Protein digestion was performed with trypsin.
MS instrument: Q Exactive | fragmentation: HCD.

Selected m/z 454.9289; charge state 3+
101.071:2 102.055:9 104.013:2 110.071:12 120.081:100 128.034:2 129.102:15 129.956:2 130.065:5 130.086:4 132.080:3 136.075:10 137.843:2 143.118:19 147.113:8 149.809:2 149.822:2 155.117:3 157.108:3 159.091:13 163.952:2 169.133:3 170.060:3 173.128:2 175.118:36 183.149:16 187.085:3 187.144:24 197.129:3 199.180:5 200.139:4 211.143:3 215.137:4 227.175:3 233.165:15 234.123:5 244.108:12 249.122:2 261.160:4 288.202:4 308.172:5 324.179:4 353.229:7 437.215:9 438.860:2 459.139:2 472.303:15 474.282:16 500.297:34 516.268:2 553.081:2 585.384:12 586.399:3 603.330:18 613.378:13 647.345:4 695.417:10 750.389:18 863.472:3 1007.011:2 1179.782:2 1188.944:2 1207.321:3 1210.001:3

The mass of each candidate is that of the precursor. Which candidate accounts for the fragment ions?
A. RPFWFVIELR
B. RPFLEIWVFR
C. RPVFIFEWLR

C fits best.

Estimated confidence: near certain
Ions assigned: y(1) = 175.118 | y(2) = 288.202 | y(3) = 474.282 | y(5) = 750.389 | y(6) = 863.472 | b(3) = 353.229 | b(4) = 500.297 | b(5) = 613.378 | y(1)-H2O = 157.108 | a(4) = 472.303 | a(5) = 585.384 | int. PV-CO = 169.133 | int. PV = 197.129 | int. FI-CO = 233.165 | int. FI = 261.160 | imm E = 102.055 | imm F = 120.081 | imm W = 159.091